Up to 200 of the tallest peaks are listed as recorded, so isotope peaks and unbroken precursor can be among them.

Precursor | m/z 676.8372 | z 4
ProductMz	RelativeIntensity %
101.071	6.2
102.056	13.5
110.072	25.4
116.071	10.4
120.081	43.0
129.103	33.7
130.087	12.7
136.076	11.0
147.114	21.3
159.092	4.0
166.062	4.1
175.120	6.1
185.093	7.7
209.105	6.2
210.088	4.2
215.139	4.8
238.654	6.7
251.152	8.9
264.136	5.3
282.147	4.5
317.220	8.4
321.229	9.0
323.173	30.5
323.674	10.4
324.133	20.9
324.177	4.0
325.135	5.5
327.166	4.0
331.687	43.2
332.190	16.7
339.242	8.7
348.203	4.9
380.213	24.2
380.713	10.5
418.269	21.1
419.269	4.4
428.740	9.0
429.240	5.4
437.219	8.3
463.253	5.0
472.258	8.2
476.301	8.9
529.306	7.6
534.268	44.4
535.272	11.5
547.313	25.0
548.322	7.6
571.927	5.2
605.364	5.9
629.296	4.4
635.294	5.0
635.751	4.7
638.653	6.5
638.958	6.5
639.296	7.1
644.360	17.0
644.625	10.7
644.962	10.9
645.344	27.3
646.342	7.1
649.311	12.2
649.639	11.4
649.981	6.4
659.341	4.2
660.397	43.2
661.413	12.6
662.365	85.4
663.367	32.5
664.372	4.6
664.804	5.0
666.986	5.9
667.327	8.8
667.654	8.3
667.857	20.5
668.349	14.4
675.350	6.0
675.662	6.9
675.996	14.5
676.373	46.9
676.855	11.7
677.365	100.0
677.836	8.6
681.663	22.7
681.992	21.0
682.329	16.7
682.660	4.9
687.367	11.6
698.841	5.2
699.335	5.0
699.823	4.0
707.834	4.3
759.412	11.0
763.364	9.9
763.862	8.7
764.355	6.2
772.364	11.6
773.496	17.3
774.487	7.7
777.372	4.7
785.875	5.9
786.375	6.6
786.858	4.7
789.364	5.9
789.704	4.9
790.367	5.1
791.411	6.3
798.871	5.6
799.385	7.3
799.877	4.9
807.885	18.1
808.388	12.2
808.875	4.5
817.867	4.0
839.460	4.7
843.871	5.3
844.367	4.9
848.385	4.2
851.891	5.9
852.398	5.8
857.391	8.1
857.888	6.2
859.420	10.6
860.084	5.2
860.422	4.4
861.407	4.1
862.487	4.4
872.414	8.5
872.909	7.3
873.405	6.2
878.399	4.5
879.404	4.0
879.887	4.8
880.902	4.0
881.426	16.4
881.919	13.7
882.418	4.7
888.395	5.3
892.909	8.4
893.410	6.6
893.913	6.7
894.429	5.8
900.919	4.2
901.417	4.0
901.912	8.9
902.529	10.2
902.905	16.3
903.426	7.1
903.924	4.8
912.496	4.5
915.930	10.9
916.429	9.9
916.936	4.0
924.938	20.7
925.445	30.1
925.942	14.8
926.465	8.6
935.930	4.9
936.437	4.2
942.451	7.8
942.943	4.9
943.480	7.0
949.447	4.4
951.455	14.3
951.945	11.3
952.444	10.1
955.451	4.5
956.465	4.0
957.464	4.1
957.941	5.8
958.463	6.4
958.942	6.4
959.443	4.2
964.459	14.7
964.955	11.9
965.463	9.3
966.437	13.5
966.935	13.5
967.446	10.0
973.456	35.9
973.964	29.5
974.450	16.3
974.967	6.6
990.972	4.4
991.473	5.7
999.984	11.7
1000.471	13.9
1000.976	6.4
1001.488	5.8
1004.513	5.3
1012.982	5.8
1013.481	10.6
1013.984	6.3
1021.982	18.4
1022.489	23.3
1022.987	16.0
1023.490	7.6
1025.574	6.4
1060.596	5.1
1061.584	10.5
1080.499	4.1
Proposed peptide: KPIHADPPSFAEQSTSAEILETGIK and a calcium ion in place of two protons (+37.947 Da), position not fixed by the fragments
Probability correct: 0.90
Protein match: ATP synthase subunit beta, mitochondrial (ATP2, P00830); Position in protein: 148-172; Precursor neutral mass: 2703.320 Da
Peak labels: y1 (147.114); y3 (317.220); y4 (418.269); y5 (547.313); y6 (660.397); y8 (902.529); y10 (1060.596); y14²⁺ (772.364); y15²⁺ (807.885); y16²⁺ (881.426); y17²⁺ (924.938); y18²⁺ (973.456); y19²⁺ (1021.982); y22³⁺ (789.364); y24³⁺ (859.420); b3 (339.242); b4 (476.301); b4²⁺ (238.654); b6 (662.365); b6²⁺ (331.687); b7 (759.412); b7²⁺ (380.213); b8²⁺ (428.740); b9²⁺ (472.258); b12²⁺ (664.804); b17²⁺ (901.912); b18²⁺ (966.437); b18³⁺ (644.625); y1-H2O (129.103); y1-NH3 (130.087); y5-H2O (529.306); y14-H2O²⁺ (763.364); y15-H2O²⁺ (798.871); y16-H2O²⁺ (872.414); y17-H2O²⁺ (915.930); y18-H2O²⁺ (964.459); y19-H2O²⁺ (1012.982); y19-NH3²⁺ (1013.481); b3-H2O (321.229); b6-H2O (644.360); b6-NH3 (645.344); b6-NH3²⁺ (323.173); b9-H2O²⁺ (463.253); b16-H2O²⁺ (857.391); b17-H2O²⁺ (892.909); int(PS) (185.093); int(HA) (209.105); int(IH) (251.152); int(PPS-H2O) (264.136); int(PPS) (282.147); int(HAD) (324.133); int(PIH) (348.203); int(IHAD) (437.219); int(PIHAD) (534.268); imm. Q (101.071); imm. E (102.056); imm. H (110.072); imm. F (120.081); b6-NH3²⁺ 13C (323.674); b6-NH3²⁺ 13C2 (324.177); int(HAD) 13C (325.135); b6²⁺ 13C (332.190); b7²⁺ 13C (380.713); y4 13C (419.269); b8²⁺ 13C (429.240); int(PIHAD) 13C (535.272); y5 13C (548.322); b18³⁺ 13C (644.962); b6-NH3 13C (646.342); b6 13C (663.367); b6 13C2 (664.372); y14-H2O²⁺ 13C (763.862); y22³⁺ 13C (789.704); y15²⁺ 13C (808.388); b16-H2O²⁺ 13C (857.888); y16-H2O²⁺ 13C (872.909); y16-H2O²⁺ 13C2 (873.405); b17-H2O²⁺ 13C (893.410); b17-H2O²⁺ 13C2 (893.913); y17-H2O²⁺ 13C (916.429); y17-H2O²⁺ 13C2 (916.936); y17²⁺ 13C (925.445); y17²⁺ 13C2 (925.942); y18-H2O²⁺ 13C (964.955); y18-H2O²⁺ 13C2 (965.463); b18²⁺ 13C (966.935); y18²⁺ 13C (973.964); y19-NH3²⁺ 13C (1013.984); y19²⁺ 13C (1022.489); y19²⁺ 13C2 (1022.987); y19²⁺ 13C3 (1023.490)

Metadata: Source species: Saccharomyces cerevisiae. Recorded for this sample: material: mitochondria; genotype: fmp40 deletion; method: Orbitrap Exploris 480, DDA positive mode. Proteins were proteolysed with trypsin. Fragmented by HCD.